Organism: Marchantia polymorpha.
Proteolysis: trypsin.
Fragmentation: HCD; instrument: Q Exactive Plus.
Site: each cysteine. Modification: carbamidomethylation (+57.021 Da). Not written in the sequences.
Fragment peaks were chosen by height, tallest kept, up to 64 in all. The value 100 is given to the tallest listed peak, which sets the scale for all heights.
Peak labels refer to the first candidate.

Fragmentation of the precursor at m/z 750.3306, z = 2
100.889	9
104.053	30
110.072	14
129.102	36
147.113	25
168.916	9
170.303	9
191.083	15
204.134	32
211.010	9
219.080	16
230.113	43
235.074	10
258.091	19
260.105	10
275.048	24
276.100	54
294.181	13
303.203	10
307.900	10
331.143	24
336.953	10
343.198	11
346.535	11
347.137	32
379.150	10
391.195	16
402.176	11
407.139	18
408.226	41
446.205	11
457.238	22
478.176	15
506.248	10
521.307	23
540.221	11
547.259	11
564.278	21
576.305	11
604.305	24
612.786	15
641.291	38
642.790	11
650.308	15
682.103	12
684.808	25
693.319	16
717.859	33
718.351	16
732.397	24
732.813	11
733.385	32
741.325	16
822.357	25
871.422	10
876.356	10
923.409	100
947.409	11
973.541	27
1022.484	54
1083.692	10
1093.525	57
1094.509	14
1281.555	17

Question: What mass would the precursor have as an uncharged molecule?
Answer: The neutral mass is 1498.647 Da, from (m/z − 1.00728) × 2.

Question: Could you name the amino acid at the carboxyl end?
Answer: Lysine (K)

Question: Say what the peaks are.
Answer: 147.113 -> y1+; 564.278 -> y4+; 693.319 -> y5+; 822.357 -> y6+; 923.409 -> y7+; 1022.484 -> y8+; 1093.525 -> y9+; 547.259 -> y9++; 612.786 -> y10++; 641.291 -> y11++; 684.808 -> y12++; 219.080 -> b2+; 276.100 -> b3+; 407.139 -> b4+; 478.176 -> b5+; 129.102 -> y1-H2O+; 258.091 -> b3-H2O+; 191.083 -> a2+; 741.325 -> prec-H2O++; 260.105 -> int. GMA; 347.137 -> int. SGMA; 104.053 -> imm(M)

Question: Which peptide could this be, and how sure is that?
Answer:
1. MSGMAVTEECKEK	99%

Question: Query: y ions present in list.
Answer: y1, y4, y5, y6, y7, y8, y9, y10, y11 and y12.

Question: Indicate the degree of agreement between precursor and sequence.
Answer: 0.0 ppm, based on a calculated m/z of 750.3306.

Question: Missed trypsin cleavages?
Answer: The missed-cleavage count is 1, with no cut after K11.

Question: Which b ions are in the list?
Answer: b2, b3, b4 and b5.